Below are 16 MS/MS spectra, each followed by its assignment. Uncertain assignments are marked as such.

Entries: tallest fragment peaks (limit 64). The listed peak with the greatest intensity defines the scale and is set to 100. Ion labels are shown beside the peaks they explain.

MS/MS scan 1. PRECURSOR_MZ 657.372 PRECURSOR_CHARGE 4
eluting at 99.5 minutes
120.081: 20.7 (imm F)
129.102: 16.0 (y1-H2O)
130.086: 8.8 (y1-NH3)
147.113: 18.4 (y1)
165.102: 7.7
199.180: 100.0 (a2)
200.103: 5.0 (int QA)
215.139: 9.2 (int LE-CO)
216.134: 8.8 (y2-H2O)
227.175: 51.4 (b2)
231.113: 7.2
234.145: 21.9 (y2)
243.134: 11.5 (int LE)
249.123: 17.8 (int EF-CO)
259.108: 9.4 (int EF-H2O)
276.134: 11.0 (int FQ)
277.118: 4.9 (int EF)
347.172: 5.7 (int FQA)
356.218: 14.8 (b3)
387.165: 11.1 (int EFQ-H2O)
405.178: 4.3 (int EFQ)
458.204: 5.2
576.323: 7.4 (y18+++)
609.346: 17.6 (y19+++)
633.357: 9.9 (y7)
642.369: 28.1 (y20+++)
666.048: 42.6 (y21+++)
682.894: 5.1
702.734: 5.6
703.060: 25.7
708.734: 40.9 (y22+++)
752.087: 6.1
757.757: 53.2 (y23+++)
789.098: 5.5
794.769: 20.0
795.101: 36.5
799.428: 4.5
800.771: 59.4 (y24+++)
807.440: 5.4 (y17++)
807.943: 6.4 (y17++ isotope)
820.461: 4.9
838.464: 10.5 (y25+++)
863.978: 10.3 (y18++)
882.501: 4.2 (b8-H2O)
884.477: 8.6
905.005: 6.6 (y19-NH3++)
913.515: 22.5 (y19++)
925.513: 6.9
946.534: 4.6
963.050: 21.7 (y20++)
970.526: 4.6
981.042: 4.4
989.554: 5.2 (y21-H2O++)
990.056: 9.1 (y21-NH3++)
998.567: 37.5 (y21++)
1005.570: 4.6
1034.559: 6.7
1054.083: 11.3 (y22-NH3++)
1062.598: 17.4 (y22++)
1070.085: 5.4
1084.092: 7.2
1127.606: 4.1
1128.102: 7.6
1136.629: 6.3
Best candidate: LLEFQAVVLAAGRGSRLPDVGGSVSK, probability 0.90
Modifications: none
From protein: Translation initiation factor eIF2B subunit gamma (LOC113502516, A0A7E5WIE9)
Order not shown by the fragments: A10-D19, V20-V24

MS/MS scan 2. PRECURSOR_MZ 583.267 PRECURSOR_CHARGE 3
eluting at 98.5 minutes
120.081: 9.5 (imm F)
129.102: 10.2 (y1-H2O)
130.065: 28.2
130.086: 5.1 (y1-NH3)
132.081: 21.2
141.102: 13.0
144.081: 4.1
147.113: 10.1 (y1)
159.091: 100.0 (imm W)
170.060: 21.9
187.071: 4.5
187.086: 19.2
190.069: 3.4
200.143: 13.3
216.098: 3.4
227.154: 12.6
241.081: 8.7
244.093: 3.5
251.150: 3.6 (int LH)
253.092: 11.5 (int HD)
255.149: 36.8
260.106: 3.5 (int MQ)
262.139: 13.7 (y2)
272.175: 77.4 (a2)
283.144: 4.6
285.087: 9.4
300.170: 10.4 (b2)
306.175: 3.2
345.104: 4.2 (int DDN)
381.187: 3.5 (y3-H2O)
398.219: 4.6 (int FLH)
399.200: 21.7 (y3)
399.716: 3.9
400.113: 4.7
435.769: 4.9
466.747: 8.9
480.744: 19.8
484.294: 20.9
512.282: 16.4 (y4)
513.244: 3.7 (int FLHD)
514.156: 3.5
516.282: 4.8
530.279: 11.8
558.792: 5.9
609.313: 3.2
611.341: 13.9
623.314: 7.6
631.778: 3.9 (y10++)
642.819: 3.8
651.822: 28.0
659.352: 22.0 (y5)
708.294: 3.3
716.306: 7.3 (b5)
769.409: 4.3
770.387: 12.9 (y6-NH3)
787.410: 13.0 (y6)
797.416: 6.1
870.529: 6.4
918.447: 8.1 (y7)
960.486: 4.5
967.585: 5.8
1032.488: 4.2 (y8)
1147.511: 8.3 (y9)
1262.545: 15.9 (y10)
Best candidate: WIWDDNMQFLHDK, probability 0.99
Modifications: none
From protein: ubiquitinyl hydrolase 1 (LOC113498786, A0A7E5W283)
Order not shown by the fragments: W1-I2

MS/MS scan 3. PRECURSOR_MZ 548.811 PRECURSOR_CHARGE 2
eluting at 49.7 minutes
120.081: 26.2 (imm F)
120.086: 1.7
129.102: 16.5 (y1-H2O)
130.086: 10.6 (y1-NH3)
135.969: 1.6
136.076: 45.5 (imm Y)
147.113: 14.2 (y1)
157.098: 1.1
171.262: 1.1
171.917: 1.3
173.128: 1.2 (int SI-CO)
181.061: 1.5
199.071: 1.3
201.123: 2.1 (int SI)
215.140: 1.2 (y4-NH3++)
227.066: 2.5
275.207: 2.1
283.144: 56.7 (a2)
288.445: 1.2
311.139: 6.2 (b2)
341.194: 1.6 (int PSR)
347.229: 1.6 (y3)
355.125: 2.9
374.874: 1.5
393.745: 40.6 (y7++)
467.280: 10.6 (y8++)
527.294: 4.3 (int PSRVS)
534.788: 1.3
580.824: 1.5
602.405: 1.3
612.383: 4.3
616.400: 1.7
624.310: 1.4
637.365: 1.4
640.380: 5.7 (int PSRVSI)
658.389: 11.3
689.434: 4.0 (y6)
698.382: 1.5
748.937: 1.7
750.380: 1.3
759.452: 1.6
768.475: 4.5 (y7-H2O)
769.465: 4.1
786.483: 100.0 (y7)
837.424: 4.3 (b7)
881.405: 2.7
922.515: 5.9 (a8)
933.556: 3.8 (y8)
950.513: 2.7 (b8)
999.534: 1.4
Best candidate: YFPSRVSIK, probability 0.99
Modifications: none
From protein: MOB kinase activator-like 4 (LOC113504427, A0A7E5WQ84)
Order not shown by the fragments: S4-V6

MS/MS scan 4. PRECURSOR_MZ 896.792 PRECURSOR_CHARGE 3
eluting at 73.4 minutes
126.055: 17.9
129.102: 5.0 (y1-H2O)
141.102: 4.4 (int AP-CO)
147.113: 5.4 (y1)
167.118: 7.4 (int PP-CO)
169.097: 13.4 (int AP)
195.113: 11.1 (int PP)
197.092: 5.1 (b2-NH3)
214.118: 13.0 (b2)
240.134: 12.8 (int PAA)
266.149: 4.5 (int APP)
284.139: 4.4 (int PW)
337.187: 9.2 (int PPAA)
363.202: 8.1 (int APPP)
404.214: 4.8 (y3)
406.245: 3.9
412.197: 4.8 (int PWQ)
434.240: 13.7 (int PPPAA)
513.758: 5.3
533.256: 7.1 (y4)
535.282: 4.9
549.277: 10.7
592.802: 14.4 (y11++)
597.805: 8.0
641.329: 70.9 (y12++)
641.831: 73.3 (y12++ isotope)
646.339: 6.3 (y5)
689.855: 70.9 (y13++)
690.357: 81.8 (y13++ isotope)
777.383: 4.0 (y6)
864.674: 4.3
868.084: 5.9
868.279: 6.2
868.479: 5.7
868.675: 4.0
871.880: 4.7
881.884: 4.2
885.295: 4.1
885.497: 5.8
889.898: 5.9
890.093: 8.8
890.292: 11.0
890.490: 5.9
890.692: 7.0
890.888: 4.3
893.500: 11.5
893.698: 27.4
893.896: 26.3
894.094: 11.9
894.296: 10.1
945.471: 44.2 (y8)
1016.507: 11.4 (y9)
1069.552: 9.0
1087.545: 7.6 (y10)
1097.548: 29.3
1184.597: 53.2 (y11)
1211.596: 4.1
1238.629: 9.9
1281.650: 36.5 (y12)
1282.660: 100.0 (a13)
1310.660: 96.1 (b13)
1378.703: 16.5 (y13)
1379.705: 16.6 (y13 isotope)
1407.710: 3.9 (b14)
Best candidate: VNPWQVRGGSTGAPPPAAPAMIEQEK, probability 0.90
Modifications: none
From protein: La-related protein 1-like (LOC113508673, A0A7E5X2W4)
Order not shown by the fragments: V1-N2, P3-A13, P19-A20, Q24-E25

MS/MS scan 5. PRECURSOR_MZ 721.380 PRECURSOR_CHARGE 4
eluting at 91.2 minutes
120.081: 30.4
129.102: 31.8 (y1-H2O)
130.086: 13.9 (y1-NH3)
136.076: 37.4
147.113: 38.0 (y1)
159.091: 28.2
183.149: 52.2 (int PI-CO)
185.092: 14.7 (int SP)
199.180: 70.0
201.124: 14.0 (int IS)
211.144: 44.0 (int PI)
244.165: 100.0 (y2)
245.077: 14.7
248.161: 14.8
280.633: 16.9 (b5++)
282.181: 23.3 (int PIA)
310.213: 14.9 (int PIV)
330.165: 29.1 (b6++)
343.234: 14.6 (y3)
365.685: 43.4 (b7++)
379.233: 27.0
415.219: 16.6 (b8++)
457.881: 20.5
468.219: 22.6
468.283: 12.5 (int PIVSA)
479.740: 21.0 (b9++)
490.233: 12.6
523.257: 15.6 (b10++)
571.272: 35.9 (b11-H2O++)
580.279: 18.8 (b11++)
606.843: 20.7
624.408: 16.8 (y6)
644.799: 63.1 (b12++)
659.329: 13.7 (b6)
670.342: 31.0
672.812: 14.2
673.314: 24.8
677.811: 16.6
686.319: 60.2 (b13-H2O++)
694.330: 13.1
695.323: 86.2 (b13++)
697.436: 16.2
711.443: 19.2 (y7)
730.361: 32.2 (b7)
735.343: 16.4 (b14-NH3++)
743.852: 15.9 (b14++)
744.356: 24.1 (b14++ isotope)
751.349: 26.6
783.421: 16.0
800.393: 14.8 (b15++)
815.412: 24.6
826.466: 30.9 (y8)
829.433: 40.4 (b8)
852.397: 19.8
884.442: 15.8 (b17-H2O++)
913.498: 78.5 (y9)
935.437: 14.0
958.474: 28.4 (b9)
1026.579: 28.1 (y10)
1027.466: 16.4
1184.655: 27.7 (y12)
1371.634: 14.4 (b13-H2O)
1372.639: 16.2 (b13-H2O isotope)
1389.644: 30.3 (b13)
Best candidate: HLGHDVAVESNETPIVSAISDSPIAVPK, probability 0.99
Modifications: none
From protein: Eukaryotic translation initiation factor 4 gamma 3 isoform X1 (LOC113495640, A0A7E5VPR5)
Order not shown by the fragments: H1-D5, S17-A18, P23-A25

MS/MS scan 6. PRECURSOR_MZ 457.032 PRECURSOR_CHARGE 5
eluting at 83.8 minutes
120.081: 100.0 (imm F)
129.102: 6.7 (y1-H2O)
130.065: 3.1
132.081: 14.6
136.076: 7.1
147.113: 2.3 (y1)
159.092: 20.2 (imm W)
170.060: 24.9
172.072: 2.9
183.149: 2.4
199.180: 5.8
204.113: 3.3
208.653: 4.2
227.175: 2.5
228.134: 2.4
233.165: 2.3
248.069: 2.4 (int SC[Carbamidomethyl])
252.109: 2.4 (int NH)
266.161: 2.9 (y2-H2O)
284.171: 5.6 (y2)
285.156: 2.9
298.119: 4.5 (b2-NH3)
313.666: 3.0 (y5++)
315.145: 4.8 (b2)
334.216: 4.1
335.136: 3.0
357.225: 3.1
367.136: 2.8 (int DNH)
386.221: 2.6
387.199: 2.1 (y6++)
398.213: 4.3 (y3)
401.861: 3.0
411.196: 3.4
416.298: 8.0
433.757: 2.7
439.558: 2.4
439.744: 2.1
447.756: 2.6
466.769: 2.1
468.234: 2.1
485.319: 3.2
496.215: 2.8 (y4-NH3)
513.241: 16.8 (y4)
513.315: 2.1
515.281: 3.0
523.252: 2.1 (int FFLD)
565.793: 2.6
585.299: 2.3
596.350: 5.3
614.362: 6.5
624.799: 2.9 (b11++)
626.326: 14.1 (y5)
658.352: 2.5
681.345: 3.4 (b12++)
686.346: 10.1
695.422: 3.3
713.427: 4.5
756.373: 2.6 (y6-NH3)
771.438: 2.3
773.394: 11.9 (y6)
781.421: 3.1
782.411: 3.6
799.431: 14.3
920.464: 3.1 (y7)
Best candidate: WQPHGGKPLSC[Carbamidomethyl]LFFLDNHK, probability 0.99
Modifications: carbamidomethylation on C11
From protein: Enhancer of mRNA-decapping protein 4 isoform X1 (LOC113501101, A0A7E5WB31)
Order not shown by the fragments: W1-Q2, P3-C11

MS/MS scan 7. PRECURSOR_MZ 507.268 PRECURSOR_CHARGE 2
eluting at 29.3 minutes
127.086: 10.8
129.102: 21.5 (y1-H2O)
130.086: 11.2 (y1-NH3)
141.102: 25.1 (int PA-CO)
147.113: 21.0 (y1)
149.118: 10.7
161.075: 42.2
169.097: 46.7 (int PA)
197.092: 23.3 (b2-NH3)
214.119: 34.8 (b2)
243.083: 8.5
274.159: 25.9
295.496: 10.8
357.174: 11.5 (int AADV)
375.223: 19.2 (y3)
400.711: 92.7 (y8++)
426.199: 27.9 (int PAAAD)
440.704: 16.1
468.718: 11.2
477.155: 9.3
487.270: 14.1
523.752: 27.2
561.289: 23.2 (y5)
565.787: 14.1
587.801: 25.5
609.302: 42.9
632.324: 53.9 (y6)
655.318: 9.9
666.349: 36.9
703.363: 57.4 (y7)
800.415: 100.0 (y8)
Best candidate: VNPAAADVEK, probability 0.99
Modifications: none
From protein: Large ribosomal subunit protein P2 (LOC113502816, A0A7E5WJL7)
Order not shown by the fragments: V1-N2, A6-D7, V8-E9

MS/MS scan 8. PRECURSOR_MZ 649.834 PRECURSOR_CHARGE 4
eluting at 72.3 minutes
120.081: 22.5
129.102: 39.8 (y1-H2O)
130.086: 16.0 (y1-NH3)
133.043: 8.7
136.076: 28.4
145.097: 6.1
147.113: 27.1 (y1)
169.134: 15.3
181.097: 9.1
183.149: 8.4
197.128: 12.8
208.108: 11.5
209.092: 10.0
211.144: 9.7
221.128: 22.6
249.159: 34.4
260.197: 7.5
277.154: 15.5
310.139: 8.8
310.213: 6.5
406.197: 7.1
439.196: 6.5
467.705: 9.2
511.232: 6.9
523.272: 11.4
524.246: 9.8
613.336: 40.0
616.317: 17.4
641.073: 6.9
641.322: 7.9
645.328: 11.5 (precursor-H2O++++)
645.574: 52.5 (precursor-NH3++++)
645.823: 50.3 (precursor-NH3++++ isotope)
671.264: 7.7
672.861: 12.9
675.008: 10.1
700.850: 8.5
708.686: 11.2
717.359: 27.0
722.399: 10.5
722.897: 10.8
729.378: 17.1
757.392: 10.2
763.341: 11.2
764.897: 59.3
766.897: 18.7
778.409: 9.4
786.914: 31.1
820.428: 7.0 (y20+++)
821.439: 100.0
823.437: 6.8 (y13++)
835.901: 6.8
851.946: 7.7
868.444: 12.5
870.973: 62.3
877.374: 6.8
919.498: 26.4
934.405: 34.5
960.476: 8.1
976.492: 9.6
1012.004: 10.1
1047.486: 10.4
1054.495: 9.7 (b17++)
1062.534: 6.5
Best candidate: HQRDLTAEQEWLREGEELTKK, probability 0.60

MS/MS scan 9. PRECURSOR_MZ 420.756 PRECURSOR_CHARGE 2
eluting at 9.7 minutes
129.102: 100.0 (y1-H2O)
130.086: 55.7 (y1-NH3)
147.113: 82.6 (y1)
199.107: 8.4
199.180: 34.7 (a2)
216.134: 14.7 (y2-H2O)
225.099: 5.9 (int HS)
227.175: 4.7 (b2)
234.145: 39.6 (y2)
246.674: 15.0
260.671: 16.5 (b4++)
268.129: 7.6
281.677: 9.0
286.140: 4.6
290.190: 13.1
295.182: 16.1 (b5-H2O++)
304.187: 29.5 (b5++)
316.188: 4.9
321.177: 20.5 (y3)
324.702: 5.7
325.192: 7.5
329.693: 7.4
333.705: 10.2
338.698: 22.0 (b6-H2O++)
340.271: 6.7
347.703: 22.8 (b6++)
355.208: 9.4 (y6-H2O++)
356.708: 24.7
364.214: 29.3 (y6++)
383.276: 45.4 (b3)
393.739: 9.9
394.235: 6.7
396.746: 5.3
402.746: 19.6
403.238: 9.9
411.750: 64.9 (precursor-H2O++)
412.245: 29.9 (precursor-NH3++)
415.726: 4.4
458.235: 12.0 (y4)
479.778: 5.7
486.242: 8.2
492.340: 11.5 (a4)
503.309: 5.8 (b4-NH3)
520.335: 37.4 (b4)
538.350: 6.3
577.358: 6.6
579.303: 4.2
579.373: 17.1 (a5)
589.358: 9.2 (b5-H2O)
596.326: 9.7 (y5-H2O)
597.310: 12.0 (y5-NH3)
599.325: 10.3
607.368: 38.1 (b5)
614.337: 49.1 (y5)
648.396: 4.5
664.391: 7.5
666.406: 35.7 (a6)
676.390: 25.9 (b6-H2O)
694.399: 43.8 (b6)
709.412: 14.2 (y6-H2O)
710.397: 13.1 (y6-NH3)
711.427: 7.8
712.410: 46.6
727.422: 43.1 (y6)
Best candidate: LLRHSSK, probability 0.99
Modifications: none
Order not shown by the fragments: none

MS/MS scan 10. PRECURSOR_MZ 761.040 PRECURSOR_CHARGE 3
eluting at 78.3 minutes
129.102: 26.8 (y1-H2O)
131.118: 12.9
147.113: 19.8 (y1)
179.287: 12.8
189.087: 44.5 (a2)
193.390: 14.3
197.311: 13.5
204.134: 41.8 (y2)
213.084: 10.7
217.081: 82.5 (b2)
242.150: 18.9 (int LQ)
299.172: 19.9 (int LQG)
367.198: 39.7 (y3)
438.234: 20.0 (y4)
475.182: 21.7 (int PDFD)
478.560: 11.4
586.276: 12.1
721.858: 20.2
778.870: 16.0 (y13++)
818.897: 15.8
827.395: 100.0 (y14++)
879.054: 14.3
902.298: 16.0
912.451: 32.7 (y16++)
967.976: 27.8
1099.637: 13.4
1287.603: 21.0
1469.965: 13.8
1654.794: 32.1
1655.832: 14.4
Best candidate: SELQGLPDFDTENRQIAYGK, probability 0.90
Modifications: none
From protein: Uncharacterized protein LOC113508955 (LOC113508955, A0A7E5X420)
Order not shown by the fragments: S1-E2, L3-Q4, G5-L6, D8-I16

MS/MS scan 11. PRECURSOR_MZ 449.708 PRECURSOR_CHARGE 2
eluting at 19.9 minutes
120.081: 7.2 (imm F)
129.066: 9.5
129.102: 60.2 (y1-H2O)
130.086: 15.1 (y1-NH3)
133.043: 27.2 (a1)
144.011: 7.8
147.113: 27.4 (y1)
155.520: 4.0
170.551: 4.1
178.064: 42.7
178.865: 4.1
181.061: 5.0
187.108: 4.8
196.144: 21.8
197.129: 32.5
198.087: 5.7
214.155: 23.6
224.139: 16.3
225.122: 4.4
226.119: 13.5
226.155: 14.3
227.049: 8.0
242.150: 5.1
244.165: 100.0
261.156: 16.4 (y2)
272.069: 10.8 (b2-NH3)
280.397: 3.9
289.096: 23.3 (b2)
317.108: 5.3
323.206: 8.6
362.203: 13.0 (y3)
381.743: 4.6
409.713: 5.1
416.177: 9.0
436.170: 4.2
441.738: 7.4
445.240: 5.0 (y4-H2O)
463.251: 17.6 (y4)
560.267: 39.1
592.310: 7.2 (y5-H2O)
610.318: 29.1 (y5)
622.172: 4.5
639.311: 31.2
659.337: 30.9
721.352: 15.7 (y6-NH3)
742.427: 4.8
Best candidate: C[Carbamidomethyl]QFTTNK, probability 0.99
Modifications: carbamidomethylation on C1
From protein: Zinc finger protein 43-like isoform X1 (LOC113508924, A0A7E5X5L9)
Order not shown by the fragments: C1-Q2

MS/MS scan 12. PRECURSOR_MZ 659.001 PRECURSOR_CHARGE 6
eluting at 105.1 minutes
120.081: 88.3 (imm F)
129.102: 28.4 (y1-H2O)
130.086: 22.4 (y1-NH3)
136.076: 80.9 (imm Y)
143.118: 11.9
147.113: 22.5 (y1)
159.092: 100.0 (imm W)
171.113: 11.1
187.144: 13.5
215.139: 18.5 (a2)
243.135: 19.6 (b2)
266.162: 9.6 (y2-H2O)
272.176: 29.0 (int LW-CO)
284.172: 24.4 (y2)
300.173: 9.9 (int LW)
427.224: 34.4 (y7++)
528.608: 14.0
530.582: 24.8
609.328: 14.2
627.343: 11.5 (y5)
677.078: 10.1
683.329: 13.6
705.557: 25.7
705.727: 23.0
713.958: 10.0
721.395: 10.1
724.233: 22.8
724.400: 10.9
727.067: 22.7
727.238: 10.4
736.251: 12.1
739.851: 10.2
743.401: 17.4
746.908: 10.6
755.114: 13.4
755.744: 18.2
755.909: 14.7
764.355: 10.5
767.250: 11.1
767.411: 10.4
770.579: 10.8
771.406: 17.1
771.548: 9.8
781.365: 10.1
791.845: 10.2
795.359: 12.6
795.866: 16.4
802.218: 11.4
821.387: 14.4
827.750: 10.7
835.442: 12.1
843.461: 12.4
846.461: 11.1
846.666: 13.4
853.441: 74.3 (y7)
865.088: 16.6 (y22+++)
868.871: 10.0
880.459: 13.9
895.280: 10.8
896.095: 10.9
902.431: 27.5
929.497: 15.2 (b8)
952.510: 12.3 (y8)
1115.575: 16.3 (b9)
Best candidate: ELLFTDPLWIQGGPFYTHTEHTIHYVPETIEHK, probability 0.90
Modifications: none
From protein: Chromatin-remodeling ATPase INO80 (LOC113499600, A0A7E5W5J5)
Order not shown by the fragments: E1-L2, L3-L8, I10-Q11, G12-Y25, P27-E28, T29-E31

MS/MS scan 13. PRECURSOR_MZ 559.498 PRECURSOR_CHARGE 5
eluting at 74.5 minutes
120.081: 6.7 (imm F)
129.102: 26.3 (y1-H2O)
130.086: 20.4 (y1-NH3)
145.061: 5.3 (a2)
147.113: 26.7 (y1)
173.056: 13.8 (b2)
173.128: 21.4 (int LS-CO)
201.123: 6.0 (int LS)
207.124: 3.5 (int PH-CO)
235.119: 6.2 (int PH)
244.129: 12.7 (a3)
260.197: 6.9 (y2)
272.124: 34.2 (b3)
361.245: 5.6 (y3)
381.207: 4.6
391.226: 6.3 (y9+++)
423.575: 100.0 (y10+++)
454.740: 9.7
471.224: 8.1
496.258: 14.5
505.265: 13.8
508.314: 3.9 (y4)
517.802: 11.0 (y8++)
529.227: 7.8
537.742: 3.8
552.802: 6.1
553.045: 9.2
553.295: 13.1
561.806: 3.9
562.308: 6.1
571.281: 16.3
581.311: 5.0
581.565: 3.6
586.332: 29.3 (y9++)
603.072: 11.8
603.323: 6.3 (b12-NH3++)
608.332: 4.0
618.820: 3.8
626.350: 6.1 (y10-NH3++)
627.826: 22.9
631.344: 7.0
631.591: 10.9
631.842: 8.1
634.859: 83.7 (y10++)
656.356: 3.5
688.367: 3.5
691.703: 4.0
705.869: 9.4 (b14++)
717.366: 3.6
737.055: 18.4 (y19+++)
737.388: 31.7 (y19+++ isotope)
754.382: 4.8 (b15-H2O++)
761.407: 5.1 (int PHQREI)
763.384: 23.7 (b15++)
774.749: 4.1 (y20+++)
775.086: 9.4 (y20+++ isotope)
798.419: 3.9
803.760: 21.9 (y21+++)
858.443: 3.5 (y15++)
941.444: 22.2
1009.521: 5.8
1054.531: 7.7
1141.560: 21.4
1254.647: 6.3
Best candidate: DGVLSIHRLSGSSTDPHQREIFTLK, probability 0.99
Modifications: none
From protein: glutamine--fructose-6-phosphate transaminase (isomerizing) (LOC113492741, A0A7E5VD55)
Order not shown by the fragments: D1-G2, H7-S10, G11-T14, Q18-I21

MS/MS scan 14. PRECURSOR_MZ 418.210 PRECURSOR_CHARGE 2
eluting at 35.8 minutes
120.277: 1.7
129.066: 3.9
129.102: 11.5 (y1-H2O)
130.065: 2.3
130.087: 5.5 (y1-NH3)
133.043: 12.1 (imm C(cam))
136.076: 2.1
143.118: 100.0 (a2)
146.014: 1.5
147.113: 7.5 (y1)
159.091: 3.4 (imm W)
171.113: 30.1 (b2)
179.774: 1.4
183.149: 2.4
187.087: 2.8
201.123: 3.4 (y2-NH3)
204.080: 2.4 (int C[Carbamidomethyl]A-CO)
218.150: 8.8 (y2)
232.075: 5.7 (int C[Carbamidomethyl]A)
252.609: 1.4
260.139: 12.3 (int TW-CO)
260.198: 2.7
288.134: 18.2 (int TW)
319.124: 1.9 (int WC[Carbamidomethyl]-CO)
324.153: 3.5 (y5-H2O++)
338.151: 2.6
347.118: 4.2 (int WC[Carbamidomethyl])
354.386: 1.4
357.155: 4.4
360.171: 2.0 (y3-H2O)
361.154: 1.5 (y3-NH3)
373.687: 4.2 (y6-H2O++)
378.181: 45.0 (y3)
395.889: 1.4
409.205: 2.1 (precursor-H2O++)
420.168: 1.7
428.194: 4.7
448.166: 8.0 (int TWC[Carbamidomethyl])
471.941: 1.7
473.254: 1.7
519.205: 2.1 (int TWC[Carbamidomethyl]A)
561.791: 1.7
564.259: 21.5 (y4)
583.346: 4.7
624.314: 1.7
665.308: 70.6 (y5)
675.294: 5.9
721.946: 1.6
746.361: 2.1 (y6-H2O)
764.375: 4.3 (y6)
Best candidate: AVTWC[Carbamidomethyl]AK, probability 0.99
Modifications: carbamidomethylation on C5
From protein: E3 SUMO-protein ligase RanBP2-like (LOC113492734, A0A7E5VD10)
Order not shown by the fragments: none

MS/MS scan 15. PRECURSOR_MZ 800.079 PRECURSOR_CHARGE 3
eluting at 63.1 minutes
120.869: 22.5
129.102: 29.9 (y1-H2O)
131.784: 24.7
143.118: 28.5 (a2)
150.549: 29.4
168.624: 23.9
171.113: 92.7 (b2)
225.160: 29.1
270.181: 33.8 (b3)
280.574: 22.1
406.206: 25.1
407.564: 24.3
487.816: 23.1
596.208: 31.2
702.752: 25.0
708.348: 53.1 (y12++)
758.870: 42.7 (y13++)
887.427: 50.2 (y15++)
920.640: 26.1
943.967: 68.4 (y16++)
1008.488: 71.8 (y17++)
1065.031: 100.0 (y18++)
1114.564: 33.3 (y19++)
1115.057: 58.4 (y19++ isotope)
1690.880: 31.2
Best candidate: VAVLELQETPQRTNNNELSDK, probability 0.90
Modifications: none
From protein: Golgin subfamily A member 4-like isoform X1 (LOC113492689, A0A7E5VCV9)
Order not shown by the fragments: V1-A2, Q7-E8, P10-K21

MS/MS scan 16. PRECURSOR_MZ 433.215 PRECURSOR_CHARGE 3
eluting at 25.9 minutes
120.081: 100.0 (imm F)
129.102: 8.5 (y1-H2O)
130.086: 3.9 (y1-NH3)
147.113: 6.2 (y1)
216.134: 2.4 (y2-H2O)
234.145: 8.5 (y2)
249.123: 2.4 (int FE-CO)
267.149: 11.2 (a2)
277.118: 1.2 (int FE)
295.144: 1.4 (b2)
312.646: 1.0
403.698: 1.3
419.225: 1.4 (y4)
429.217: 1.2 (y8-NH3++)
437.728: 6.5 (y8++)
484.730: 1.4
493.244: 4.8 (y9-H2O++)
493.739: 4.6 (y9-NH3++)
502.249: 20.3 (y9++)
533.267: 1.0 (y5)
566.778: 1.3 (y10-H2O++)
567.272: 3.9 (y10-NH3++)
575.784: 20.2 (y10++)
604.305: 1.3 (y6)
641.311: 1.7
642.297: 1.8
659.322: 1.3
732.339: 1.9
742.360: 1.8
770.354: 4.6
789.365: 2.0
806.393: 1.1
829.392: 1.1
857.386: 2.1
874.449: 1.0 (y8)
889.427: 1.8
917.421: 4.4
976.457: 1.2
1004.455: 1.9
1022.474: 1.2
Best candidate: FFENRANGQSK, probability 0.99
Modifications: none
From protein: Cleavage and polyadenylation specificity factor subunit 6 (LOC113500207, A0A7E5W943)
Order not shown by the fragments: N4-R5, G8-Q9

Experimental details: The sample originates from Trichoplusia ni. Conditions of this sample: strain: High Five cells; material: purified recombinant human UBR4/KCMF1/CALM1 complex with copurified insect proteins; extract: HisTrap affinity and size-exclusion purification. Peptides were generated by digestion with trypsin. How were the spectra acquired? On Orbitrap Exploris 480, using HCD.